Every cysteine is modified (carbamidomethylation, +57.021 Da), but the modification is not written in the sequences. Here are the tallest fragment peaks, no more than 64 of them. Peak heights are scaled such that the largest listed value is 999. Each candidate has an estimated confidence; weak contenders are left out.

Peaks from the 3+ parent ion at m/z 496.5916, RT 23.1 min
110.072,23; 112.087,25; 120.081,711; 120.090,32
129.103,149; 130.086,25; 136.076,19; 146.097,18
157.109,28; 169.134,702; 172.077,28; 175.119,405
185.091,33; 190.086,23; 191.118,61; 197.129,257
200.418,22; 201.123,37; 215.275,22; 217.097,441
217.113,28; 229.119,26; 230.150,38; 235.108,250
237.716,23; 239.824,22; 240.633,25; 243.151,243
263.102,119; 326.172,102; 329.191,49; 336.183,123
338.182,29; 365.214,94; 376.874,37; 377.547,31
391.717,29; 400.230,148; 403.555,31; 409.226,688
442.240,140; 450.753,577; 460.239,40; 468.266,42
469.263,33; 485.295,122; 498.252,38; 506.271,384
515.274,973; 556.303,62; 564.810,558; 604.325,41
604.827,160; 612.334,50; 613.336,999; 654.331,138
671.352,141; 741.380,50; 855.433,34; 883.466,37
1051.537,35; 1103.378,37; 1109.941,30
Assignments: 175.119 = y1 | 485.295 = y4 | 243.151 = y4 2+ | 671.352 = y6 | 336.183 = y6 2+ | 400.230 = y7 2+ | 450.753 = y8 2+ | 515.274 = y9 2+ | 564.810 = y10 2+ | 376.874 = y10 3+ | 613.336 = y11 2+ | 409.226 = y11 3+ | 263.102 = b2 | 157.109 = y1-H2O | 468.266 = y4-NH3 | 654.331 = y6-NH3 | 391.717 = y7-NH3 2+ | 883.466 = y8-NH3 | 442.240 = y8-NH3 2+ | 506.271 = y9-H2O 2+ | 604.325 = y11-H2O 2+ | 604.827 = y11-NH3 2+ | 235.108 = a2 | 169.134 = int PV-CO | 197.129 = int PV | 201.123 = int VE-CO | 229.119 = int VE | 230.150 = int TK | 326.172 = int PVE | 612.334 = int PVETKG | 112.087 = immonium R-NH3 | 120.081 = immonium F
Assignment: FDPVETKGEGPRR [0.99]
Formula: C64H102N20O21
Calculated mass: 1486.7528 Da
Precursor mass error: +0.1 ppm
Backbone bonds with an ion: 8 of 12
Residues the ladder does not order: F1-D2, G8-E9, G10-R12

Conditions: The sample was taken from Homo sapiens. The proteins were cleaved with trypsin. The fragmentation method was HCD.